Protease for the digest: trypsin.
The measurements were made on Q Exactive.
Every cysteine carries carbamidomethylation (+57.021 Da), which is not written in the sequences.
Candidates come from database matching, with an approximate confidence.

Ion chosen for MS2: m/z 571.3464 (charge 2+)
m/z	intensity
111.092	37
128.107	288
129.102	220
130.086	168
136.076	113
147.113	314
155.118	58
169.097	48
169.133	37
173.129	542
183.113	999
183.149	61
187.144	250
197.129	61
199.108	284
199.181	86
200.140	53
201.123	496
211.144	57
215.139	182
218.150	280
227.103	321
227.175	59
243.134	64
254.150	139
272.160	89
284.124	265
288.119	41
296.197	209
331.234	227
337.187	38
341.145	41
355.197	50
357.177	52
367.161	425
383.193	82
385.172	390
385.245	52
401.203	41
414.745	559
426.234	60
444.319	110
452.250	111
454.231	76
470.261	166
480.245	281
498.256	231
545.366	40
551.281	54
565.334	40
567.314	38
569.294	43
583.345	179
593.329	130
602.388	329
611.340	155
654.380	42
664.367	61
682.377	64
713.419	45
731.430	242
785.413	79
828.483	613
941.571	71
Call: VTLPEGTILAK (prob. 0.99)
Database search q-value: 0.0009; Neutral mass: 1140.678 Da; Cleavage: one end was not made by the enzyme
Annotated peaks: 147.113 -> y1, 218.150 -> y2, 331.234 -> y3, 444.319 -> y4, 545.366 -> y5, 602.388 -> y6, 731.430 -> y7, 828.483 -> y8, 414.745 -> y8++, 941.571 -> y9, 201.123 -> b2, 129.102 -> y1-H2O, 130.086 -> y1-NH3, 200.140 -> y2-H2O, 713.419 -> y7-H2O, 183.113 -> b2-H2O, 296.197 -> b3-H2O, 173.129 -> a2, 183.149 -> internal-LP-CO, 187.144 -> internal-TL-CO, 197.129 -> internal-TL-H2O, 199.108 -> internal-PE-CO, 199.181 -> internal-IL-CO, 211.144 -> internal-LP, 215.139 -> internal-TL, 227.103 -> internal-PE, 227.175 -> internal-IL, 254.150 -> internal-GTI-H2O, 272.160 -> internal-GTI, 284.124 -> internal-PEG, 288.119 -> internal-EGT, 385.172 -> internal-PEGT, 385.245 -> internal-GTIL, 401.203 -> internal-EGTI, 498.256 -> internal-PEGTI, 611.340 -> internal-PEGTIL